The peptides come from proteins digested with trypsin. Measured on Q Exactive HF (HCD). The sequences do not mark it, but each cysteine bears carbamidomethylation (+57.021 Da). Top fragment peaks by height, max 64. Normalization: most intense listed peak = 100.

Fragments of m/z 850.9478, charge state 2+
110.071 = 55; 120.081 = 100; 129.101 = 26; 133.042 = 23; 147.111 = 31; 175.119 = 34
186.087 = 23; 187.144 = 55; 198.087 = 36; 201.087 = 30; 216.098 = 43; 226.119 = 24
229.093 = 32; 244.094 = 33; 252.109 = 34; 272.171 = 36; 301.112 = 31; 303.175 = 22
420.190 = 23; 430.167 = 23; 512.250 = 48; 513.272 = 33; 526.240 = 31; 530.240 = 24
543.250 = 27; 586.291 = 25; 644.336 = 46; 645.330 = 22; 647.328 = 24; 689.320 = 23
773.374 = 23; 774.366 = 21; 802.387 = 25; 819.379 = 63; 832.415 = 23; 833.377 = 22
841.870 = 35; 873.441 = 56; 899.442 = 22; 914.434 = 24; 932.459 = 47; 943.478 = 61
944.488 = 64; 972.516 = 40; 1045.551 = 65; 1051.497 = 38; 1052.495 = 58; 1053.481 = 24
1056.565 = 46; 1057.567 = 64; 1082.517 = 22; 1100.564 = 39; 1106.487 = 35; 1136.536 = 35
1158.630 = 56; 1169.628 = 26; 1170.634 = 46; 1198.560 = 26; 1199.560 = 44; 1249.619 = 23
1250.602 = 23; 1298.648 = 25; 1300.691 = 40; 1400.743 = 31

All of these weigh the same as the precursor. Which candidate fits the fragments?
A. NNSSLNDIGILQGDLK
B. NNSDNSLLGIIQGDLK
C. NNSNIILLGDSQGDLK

C
b and y ions matched in the spectrum: 2 for A, 2 for B and 9 for C.

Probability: 0.99
Marked peaks: 129.101 (y1-H2O), 147.111 (y1), 229.093 (b2), 430.167 (b4), 543.250 (b5), 647.328 (y6), 819.379 (y8), 914.434 (y9-H2O), 932.459 (y9), 1045.551 (y10), 1158.630 (y11)